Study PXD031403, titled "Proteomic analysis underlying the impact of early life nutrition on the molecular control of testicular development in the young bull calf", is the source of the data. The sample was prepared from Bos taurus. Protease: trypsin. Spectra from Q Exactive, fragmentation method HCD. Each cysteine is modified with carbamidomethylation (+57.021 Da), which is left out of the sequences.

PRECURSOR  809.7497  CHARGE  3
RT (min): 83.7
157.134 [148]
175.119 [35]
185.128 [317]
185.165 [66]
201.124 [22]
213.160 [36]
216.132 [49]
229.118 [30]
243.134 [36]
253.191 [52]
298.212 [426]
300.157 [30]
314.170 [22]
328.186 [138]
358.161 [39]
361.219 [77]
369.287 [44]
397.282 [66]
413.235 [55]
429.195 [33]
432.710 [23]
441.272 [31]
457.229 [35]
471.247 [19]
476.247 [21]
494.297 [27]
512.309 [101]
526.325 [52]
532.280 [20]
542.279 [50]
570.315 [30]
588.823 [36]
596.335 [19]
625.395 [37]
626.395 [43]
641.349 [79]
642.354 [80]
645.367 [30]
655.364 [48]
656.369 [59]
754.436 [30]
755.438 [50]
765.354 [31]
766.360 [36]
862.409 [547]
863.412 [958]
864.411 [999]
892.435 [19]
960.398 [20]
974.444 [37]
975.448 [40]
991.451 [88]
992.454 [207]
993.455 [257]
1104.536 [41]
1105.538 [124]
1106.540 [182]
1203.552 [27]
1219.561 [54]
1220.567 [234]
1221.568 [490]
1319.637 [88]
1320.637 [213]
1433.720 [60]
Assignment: LADLIERDHLLLATM[Oxidation]EAMNGGK
Confidence: 0.65
Other candidates: LADLIERDHLLLATMEAM[Oxidation]NGGK 0.25
The site of the modification is ambiguous.
Protein match: Aldehyde dehydrogenase 1A1 (ALDH1A1, P48644)
Precursor neutral mass: 2426.227 Da
Interpreted peaks, assuming the first: a_2 157.13; b_2 185.13; b_3 300.16; b_4 413.24; b_5 526.33; b_9^2 532.28; b_10^2 588.82; b_11^2 645.37; b_6 655.36
Probable co-eluting peptide: AILVDLEPGTMDSVR (2+), giving y_1 175.12; b_3 298.21; y_3 361.22; b_4 397.28; y_4 476.25; b_5 512.31; b_6 625.40; b_7 754.44; y_7 765.35; y_8 862.41; y_9 991.45; y_10 1104.54; y_11 1219.56